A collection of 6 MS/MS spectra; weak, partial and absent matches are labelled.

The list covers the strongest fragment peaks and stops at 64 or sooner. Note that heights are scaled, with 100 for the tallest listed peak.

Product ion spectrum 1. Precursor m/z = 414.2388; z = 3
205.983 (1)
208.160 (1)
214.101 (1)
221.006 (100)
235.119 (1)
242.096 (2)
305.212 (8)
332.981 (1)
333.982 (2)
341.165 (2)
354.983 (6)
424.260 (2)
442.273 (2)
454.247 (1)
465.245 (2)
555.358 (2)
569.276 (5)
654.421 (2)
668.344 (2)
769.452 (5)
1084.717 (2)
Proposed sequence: QMVIDVLHPGK(+4.03) (99%)
PTMs: a SILAC label on K11
Formula: C55H89[2H]4N15O15S
Error: -0.1 ppm
Fragment annotation: y2 (208.160) | b2-18 (242.096) | y3 (305.212) | b3-18 (341.165) | y4-18 (424.260) | y4 (442.273) | b4-18 (454.247) | internal DVLH (465.245) | y5 (555.358) | b5-18 (569.276) | y6 (654.421) | b6-18 (668.344) | y7 (769.452)

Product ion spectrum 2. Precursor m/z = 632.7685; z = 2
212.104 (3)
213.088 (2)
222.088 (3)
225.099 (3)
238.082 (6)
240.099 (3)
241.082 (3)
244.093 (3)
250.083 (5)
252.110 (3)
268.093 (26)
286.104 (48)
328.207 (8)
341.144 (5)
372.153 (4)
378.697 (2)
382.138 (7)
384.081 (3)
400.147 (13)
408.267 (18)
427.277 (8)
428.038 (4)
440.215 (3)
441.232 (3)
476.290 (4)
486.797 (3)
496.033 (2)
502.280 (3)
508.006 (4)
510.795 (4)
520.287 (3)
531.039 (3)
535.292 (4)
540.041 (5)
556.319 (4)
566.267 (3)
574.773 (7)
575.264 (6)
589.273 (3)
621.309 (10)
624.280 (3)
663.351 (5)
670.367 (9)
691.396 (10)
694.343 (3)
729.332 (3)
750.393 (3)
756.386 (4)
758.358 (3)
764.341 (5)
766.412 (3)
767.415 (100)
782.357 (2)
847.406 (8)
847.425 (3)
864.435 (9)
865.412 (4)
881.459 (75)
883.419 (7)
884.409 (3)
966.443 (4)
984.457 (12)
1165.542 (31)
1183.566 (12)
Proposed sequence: S(+79.97)SENPNEVFR(+6.02) (70%); else SS(+79.97)ENPNEVFR(+6.02) (25%)
The fragments leave the site open.
Fragment annotation, taking the likeliest candidate: internal NP (212.104) | internal EN (244.093) | b3-98 (286.104) | y2 (328.207) | internal ENP (341.144) | b3 (384.081) | b4-98 (400.147) | y3 (427.277) | internal PNEV (440.215) | y7(2+) (441.232) | y4 (556.319) | y5 (670.367) | y6-17 (750.393) | y6 (767.415) | y7-17 (864.435) | y7 (881.459)

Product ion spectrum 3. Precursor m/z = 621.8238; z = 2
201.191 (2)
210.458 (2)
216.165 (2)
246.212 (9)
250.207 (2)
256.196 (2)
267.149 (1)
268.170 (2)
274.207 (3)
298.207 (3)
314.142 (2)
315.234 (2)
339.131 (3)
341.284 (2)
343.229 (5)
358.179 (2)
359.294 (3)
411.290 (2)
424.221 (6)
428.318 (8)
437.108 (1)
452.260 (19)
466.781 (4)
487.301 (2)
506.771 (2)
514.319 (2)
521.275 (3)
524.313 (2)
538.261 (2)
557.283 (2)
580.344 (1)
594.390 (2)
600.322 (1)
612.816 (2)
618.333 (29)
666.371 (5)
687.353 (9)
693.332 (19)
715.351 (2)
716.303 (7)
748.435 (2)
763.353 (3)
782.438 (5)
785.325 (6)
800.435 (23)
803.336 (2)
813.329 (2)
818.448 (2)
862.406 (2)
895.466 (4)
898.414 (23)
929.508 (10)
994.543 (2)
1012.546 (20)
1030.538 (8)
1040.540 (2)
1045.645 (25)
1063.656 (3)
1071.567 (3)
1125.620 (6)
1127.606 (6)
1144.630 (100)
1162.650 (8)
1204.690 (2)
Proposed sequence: K(+4.03)T(+79.97)FTTGMAAVK(+4.03) (90%)
PTMs: a SILAC label on K1, phosphorylation on T2 and a SILAC label on K11
Formula: C51H80[2H]8N13O18PS
Error: -0.0 ppm
Fragment annotation: b2-98 (216.165) | y2 (250.207) | b2 (314.142) | y10-98(2+) (506.771) | y6 (580.344) | precursor-18(2+) (612.816) | y8 (782.438) | b9-98 (895.466) | y9 (929.508) | b10-98 (994.543) | y10-98 (1012.546)

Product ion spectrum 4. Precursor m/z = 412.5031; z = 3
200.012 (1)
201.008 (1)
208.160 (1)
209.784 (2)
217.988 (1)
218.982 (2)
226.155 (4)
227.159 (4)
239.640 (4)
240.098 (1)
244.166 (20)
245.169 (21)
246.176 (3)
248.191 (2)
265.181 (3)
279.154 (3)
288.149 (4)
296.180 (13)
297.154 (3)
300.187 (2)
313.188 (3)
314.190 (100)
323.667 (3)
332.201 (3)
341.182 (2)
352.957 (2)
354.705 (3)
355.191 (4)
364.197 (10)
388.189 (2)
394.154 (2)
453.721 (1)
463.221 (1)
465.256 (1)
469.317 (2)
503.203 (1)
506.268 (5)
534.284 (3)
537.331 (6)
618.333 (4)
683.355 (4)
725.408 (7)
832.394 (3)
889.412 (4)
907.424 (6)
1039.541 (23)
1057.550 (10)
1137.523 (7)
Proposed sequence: HR(+6.02)S(+79.97)HS(+79.97)AEGGK(+4.03) (75%)
Fragment annotation: y2 (208.160) | y3 (265.181) | b2 (300.187) | y5 (465.256) | b4-98 (506.268) | y6-98 (534.284)

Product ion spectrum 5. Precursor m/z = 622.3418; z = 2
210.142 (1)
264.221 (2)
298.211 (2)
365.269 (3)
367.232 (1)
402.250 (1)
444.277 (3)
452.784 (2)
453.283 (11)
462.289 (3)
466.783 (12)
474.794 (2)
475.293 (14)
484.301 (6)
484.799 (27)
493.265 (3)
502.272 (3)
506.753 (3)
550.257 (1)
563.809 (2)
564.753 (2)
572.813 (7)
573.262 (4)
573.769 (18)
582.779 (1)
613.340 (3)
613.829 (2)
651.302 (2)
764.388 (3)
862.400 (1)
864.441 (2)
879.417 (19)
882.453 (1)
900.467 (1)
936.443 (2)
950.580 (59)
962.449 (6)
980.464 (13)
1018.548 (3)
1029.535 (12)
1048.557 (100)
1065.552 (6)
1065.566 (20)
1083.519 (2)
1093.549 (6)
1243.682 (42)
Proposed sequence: R(+6.02)EEETLDTIK(+4.03) (90%)
PTMs: a heavy SILAC label on R1 and a SILAC label on K10
Formula: C45[13C]6H84[2H]4N14O21
Error: -0.8 ppm
Fragment annotation: y2 (264.221) | y3 (365.269) | y4-18 (462.289) | b4 (550.257) | precursor-18(2+) (613.340) | precursor-17(2+) (613.829) | b5 (651.302) | b6 (764.388) | b7 (879.417) | b8-18 (962.449) | b8 (980.464) | a9 (1065.552) | b9 (1093.549) | precursor (1243.682)

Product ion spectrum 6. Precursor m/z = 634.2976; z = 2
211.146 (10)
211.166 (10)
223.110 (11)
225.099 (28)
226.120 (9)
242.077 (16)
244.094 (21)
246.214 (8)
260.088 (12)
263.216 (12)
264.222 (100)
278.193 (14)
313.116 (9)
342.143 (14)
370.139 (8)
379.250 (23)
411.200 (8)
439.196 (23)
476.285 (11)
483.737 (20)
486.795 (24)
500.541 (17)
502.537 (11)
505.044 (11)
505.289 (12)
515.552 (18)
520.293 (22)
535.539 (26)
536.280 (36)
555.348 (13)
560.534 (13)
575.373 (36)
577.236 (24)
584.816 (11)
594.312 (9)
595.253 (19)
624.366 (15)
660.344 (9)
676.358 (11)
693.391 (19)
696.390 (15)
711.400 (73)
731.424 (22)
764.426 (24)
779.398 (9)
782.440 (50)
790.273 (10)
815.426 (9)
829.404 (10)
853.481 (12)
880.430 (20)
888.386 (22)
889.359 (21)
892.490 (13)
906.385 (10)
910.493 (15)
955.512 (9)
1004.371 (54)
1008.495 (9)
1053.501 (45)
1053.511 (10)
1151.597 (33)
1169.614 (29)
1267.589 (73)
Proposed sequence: DVSHS(+79.97)SPVDLK(+4.03) (65%); else DVSHSS(+79.97)PVDLK(+4.03) (30%)
The fragments leave the site open.
Fragment annotation, taking the likeliest candidate: y2-18 (246.214) | y2 (264.222) | y3 (379.250) | a4 (411.200) | b4 (439.196) | y8(2+) (483.737) | y5 (575.373) | b6-98 (595.253) | y7-98 (731.424) | b7 (790.273) | y7 (829.404) | b8 (889.359) | b9-98 (906.385) | y9-98 (955.512) | b9 (1004.371) | y9 (1053.501) | precursor (1267.589)

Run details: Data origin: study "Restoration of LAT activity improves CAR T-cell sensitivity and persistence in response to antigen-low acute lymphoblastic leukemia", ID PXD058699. Source organism: Homo sapiens. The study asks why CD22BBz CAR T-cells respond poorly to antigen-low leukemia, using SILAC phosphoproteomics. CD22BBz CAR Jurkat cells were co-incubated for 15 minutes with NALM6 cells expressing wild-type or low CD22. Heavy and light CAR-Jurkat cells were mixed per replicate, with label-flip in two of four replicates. Proteins were cut into peptides with trypsin. Data were collected on Q Exactive HF-X. The peak lists were processed by MaxQuant, which moves fragments of known charge to their 1+ m/z.